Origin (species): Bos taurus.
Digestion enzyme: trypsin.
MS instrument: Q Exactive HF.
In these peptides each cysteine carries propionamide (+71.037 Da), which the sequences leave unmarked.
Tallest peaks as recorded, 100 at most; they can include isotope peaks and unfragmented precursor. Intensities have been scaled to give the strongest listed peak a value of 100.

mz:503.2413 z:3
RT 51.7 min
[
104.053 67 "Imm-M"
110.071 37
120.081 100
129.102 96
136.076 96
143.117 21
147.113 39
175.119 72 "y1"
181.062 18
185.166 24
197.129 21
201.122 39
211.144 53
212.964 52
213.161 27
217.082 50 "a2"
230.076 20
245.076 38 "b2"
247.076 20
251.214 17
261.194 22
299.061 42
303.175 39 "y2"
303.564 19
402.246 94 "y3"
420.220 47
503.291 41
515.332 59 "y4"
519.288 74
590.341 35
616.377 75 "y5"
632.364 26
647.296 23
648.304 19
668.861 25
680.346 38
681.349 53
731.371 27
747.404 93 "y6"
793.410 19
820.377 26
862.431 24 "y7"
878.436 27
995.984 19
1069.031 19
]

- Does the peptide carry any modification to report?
  No.

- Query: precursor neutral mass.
  1506.702 Da, the result of (m/z minus 1.00728) times 3.

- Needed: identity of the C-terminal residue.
  The residue is arginine (R).

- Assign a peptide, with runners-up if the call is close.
  DESTNVDMTLVQR [99%]